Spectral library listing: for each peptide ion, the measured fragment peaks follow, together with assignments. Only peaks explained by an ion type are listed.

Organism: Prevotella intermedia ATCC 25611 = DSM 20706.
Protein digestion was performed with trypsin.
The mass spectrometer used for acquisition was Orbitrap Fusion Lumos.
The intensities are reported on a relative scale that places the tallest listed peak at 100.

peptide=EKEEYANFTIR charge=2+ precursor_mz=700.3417
102.054 7 a1
120.080 15 imm F
136.075 41 imm Y
175.119 33 y1
240.134 58 b2-H2O
258.145 23 b2
288.202 7 y2
369.177 22 b3-H2O
387.188 21 b3
389.250 8 y3
498.220 8 b4-H2O
536.320 10 y4
635.825 17 y10++
650.362 22 y5
691.338 16 parent-H2O++
721.399 59 y6
884.464 52 y7
1013.506 70 y8
1124.536 11 y9-H2O
1142.548 100 y9
Probability: 0.90

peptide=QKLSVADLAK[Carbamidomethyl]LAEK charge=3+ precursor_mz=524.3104
120.080 34 b2-H2O++
129.102 100 y1-H2O
130.086 27 y1-NH3
147.112 48 y1
159.112 22 internal SV-CO
169.097 11 internal SV-H2O
171.112 8 internal VA
187.107 19 internal SV
201.123 17 internal LS
239.150 38 b2-H2O
240.134 67 b2-NH3
258.144 16 y2-H2O
276.155 15 y2
286.139 9 internal VAD
323.199 11 y5++
347.191 21 y3
353.218 24 b3-NH3
358.718 16 y6++
362.703 15 b7-H2O++
370.244 14 b3
415.260 41 y7++
440.249 12 b4-NH3
460.276 33 y4
472.773 13 y8++
499.287 8 y9-H2O++
508.292 35 y9++
518.306 63 parent-H2O+++
518.638 95 parent-NH3+++
539.318 17 b5-NH3
557.826 15 y10++
601.341 35 y11++
645.392 57 y5
657.884 37 y12++
703.904 12 b13-H2O++
716.429 80 y6
724.398 30 b7-H2O
725.385 30 b7-NH3
829.513 25 y7
944.540 36 y8
1015.576 42 y9
Probability: 0.90